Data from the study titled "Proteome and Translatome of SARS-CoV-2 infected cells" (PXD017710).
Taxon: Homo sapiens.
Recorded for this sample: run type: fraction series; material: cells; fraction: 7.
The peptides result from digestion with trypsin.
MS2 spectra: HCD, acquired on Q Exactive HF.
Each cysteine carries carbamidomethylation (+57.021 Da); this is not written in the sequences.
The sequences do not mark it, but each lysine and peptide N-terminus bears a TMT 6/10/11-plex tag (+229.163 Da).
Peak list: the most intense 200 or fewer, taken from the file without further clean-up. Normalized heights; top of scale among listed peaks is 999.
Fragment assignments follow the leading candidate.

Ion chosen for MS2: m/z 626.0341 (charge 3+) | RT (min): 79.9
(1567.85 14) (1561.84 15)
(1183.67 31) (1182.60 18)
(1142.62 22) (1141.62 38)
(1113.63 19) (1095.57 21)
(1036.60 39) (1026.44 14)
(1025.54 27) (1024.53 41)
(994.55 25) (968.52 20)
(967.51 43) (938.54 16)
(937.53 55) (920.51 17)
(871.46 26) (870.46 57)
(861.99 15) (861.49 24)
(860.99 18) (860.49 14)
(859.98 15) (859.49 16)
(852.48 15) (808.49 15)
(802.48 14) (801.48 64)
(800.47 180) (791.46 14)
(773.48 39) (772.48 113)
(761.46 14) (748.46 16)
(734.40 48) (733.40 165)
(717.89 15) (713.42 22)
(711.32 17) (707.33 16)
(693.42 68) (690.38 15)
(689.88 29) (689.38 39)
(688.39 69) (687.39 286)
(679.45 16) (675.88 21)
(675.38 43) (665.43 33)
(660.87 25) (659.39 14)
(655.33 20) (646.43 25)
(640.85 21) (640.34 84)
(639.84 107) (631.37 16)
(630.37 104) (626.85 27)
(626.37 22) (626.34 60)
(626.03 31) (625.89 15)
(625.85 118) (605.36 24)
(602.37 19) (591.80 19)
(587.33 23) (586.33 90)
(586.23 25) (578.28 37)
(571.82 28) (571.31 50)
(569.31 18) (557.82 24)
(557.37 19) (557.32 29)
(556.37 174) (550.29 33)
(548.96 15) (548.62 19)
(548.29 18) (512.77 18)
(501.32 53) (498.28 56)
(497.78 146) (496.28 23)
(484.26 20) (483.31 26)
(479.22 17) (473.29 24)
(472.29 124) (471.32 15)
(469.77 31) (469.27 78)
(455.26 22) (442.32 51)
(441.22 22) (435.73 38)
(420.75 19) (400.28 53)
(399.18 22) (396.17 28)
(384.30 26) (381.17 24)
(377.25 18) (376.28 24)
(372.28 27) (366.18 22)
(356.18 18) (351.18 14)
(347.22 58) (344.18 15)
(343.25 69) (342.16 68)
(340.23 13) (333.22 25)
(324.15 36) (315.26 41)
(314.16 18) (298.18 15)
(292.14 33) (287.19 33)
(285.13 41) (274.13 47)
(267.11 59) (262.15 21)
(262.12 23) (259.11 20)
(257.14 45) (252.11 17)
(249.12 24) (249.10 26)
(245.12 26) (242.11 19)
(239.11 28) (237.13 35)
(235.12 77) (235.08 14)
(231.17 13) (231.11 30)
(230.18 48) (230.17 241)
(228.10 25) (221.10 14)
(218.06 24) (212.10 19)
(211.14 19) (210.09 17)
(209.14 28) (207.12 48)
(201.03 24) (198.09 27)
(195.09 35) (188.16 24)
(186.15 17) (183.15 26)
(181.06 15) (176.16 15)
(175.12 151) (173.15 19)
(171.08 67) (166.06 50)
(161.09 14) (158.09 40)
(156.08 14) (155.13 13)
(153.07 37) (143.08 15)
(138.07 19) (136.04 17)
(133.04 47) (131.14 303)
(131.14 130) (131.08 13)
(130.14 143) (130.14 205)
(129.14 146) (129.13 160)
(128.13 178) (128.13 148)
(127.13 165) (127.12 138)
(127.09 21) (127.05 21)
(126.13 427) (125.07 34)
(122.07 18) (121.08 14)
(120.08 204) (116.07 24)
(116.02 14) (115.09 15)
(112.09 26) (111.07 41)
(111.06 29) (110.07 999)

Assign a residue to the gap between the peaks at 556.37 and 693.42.
A difference of 137.05 is observed; it matches histidine (H), residue mass 137.06.

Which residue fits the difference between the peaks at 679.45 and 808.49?
That is a gap of 129.04, so it matches glutamate (E) (residue mass 129.04).

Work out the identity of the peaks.
| m/z | ion |
|---|---|
| 175.12 | y1 |
| 679.45 | y3 |
| 340.23 | y3^2 |
| 808.49 | y4 |
| 937.53 | y5 |
| 469.27 | y5^2 |
| 1036.60 | y6 |
| 1183.67 | y7 |
| 660.87 | y8^2 |
| 717.89 | y9^2 |
| 343.25 | b1 |
| 442.32 | b2 |
| 556.37 | b3 |
| 693.42 | b4 |
| 347.22 | b4^2 |
| 420.75 | b5^2 |
| 158.09 | y1-NH3 |
| 791.46 | y4-NH3 |
| 920.51 | y5-NH3 |
| 315.26 | a1 |
| 665.43 | a4 |
| 626.03 | prec^3 |
| 351.18 | int VNH |
| 399.18 | int NHF |
| 110.07 | imm H |
| 112.09 | imm R-NH3 |
| 120.08 | imm F |
| 230.17 | cleaved tag |
| 126.13 | reporter |
| 127.12 | reporter |
| 127.13 | reporter |
| 128.13 | reporter |
| 128.13 | reporter |
| 129.13 | reporter |
| 129.14 | reporter |
| 130.14 | reporter |
| 130.14 | reporter |
| 131.14 | reporter |
| 131.14 | reporter |
| 111.07 | imm H 13C |
| 121.08 | imm F 13C |
| 231.17 | cleaved tag 13C |
| 469.77 | y5^2 13C |
| 557.37 | b3 13C |
| 626.37 | prec^3 13C |
| 938.54 | y5 13C |

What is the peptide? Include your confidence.
LVNHFVEEFKR (99%)
Likely also present: GLTEGLHGFHVHEFGDNTAGCTSAGPHFNPLSR, charge 6, m/z 625.64; its peaks: y2 262.15, b2 400.28, y4 472.29, b3 501.32, y5 586.33, b4 630.37, b5 687.39, y6 733.40, b6 800.47, y7 870.46, y8 967.51, b8 994.55, y9 1024.53, y10 1095.57, b9 1141.62, y11 1182.60